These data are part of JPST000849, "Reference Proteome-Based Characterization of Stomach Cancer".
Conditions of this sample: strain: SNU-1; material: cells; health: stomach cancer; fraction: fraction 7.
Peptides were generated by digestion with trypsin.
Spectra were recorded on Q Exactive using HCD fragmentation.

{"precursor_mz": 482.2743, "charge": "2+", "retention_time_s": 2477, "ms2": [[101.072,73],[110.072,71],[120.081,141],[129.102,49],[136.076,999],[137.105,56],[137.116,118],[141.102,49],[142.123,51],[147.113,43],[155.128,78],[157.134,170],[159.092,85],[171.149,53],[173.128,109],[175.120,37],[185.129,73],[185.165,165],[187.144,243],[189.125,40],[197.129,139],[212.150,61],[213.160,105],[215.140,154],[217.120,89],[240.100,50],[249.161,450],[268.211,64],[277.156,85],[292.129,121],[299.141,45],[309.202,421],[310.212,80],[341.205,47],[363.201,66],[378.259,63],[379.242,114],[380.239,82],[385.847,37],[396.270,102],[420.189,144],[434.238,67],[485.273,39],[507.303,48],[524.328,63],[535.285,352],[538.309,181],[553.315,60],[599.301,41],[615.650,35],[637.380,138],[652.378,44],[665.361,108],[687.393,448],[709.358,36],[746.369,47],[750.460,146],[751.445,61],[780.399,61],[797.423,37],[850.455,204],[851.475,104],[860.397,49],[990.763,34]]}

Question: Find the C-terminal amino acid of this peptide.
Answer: The residue is lysine (K).

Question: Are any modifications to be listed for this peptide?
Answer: Yes (a heavy SILAC label on K7).

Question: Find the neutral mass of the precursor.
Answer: A neutral mass of 962.534 Da follows from (m/z − 1.00728) × 2.

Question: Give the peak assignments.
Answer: 136.08 Imm-Y; 249.16 a(2); 687.39 y(5); 850.46 y(6); 420.19 internal-YQQ; 137.12 y(1)-H2O; 379.24 y(3)-NH3; 396.27 y(3); 277.16 b(2); 155.13 y(1); 101.07 Imm-Q; 268.21 y(2); 378.26 y(3)-H2O; 524.33 y(4); 507.30 y(4)-NH3

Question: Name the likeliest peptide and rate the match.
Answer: LYYQQLK(+8)
Reliability: firm

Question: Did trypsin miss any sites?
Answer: None present.